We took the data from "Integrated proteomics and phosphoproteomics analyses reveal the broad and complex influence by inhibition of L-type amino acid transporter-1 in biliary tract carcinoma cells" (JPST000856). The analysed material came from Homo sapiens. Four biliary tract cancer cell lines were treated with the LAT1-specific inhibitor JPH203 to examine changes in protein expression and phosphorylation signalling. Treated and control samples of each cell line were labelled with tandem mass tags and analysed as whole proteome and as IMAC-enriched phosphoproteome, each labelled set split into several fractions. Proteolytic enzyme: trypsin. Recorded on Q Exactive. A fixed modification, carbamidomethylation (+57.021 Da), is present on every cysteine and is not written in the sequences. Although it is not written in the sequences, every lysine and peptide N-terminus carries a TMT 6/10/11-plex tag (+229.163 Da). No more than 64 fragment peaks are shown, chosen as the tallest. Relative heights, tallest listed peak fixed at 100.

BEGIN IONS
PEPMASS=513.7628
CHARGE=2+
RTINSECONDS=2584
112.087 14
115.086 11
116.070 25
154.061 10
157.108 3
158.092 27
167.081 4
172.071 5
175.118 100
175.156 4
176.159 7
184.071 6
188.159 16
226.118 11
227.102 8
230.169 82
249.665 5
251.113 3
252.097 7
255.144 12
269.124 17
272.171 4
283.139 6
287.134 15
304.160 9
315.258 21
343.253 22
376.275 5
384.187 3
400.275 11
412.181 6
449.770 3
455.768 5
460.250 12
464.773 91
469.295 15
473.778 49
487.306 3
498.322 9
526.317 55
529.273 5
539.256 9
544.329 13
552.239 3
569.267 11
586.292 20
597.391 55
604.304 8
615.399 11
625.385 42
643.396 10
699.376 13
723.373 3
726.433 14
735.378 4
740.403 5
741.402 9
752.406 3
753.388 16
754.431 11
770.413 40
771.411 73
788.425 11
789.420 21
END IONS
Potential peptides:
  IGS[+79.9663]GVER (prob. 99%)
Mods: phosphorylation on S3
Formula: C37[13C]4H73N11[15N]O16P
Calculated mass: 1025.5110 Da
Error: +0.1 ppm
Intensity explained: 49%
Bond coverage: 5 of 6
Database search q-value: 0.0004
Protein: Heterogeneous nuclear ribonucleoprotein M (HNRNPM, P52272)
Precursor neutral mass: 1025.511 Da
Fragment matches: [(175.12, "y1+"), (304.16, "y2+"), (460.25, "y4+"), (343.25, "b1+"), (400.28, "b2+"), (157.11, "y1-H2O+"), (158.09, "y1-NH3+"), (287.13, "y2-NH3+"), (529.27, "y5-H3PO4+"), (586.29, "y6-H3PO4+"), (469.30, "b3-H3PO4+"), (526.32, "b4-H3PO4+"), (625.39, "b5-H3PO4+"), (754.43, "b6-H3PO4+"), (315.26, "a1+"), (464.77, "p-H3PO4++"), (112.09, "immonium R-NH3"), (230.17, "whole tag")]